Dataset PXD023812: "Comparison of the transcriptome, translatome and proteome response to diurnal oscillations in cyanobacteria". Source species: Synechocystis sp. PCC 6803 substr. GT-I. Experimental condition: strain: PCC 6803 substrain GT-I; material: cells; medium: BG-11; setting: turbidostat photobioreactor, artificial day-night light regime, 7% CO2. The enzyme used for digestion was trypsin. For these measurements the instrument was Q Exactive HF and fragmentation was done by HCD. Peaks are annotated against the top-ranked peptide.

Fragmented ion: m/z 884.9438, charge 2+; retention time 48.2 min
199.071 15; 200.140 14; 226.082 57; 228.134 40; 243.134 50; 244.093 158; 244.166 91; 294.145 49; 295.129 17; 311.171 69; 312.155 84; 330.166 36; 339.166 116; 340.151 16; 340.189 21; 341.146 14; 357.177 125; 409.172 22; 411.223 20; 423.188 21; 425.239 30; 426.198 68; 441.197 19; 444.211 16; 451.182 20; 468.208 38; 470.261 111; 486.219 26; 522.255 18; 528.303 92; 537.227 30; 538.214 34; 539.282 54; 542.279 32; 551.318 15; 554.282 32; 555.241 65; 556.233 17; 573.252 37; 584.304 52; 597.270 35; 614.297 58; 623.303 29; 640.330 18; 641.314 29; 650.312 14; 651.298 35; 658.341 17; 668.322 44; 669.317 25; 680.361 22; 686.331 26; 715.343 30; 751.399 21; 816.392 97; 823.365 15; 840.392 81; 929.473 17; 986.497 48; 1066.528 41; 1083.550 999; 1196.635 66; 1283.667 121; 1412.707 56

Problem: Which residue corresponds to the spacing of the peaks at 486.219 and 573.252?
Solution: For a gap of 87.033, the match is serine (S), with residue mass 87.032.

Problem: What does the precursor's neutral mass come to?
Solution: 1767.873 Da; that is (m/z − 1.00728) times 2.

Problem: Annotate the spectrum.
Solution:
ion	m/z
y2 +PK	244.166
y4 +PE	470.261
y5 +N	584.304
y6 +M	715.343
y7 +T	816.392
y8 +I	929.473
y9 +G	986.497
y10 +P	1083.550
y10(2+)	542.279
y11 +L	1196.635
y12 +S	1283.667
y13 +E	1412.707
b2 +EN	244.093
b3 +L	357.177
b4 +E	486.219
b5 +S	573.252
b6 +L	686.331
y10-NH3	1066.528
b2-H2O	226.082
b3-H2O	339.166
b3-NH3	340.151
b4-H2O	468.208
b5-H2O	555.241
b6-H2O	668.322
a6	658.341
int NL-CO	200.140
int NL	228.134
int LE	243.134
int LES-H2O	312.155
int LES	330.166
int NPE	341.146
int NLES	444.211
int PGITMN	614.297

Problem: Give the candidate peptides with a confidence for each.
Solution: ENLESLPGITMNPEPK - 99%

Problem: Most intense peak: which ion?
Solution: That peak, m/z 1083.550, is y10: the last 10 residues (PGITMNPEPK), charge 1+.

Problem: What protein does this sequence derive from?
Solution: Perosamine synthetase (rfbE, P72893), residues 264 to 279.

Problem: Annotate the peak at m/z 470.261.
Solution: Ion: y4. m/z: 470.261. Corresponds to the last 4 residues (PEPK), charge 1+.